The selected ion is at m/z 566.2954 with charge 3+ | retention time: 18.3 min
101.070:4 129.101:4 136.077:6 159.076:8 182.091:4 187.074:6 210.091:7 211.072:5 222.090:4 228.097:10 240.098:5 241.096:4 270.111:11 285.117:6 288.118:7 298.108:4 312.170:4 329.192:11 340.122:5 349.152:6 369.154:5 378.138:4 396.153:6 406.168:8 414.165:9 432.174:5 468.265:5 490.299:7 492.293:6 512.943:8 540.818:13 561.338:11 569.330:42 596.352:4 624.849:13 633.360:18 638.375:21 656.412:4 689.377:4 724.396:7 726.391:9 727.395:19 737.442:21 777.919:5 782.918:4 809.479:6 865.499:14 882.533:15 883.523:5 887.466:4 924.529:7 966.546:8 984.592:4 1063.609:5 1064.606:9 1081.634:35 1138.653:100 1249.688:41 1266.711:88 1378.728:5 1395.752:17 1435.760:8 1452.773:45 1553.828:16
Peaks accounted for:
329.192,y3
882.533,y9
492.293,y10++
540.818,y11++
569.330,y12++
633.360,y13++
726.391,y15++
432.174,b5
312.170,y3-NH3
468.265,y4-NH3
638.375,y6-NH3
737.442,y7-NH3
865.499,y9-NH3
966.546,y10-NH3
1063.609,y11-NH3
624.849,y13-NH3++
228.097,b3-H2O
285.117,b4-H2O
414.165,b5-H2O
270.111,int TGE-H2O
288.118,int TGE
101.070,imm(Q)
Candidate sequences:
#1 GSTGEQGPTGAVGLRGPR - 0.90
Mods: none
Calculated monoisotopic mass: 1695.8652 Da
Backbone bonds with an ion: 7 of 17
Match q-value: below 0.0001
Observed mass: 1695.864 Da

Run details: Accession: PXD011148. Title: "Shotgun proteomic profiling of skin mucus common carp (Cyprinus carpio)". organism=Cyprinus carpio. The sample: material: skin mucus; treatment: non-exposed control; group: non-exposed control. Proteins were cut into peptides with trypsin. Note that the instrument was TripleTOF 5600.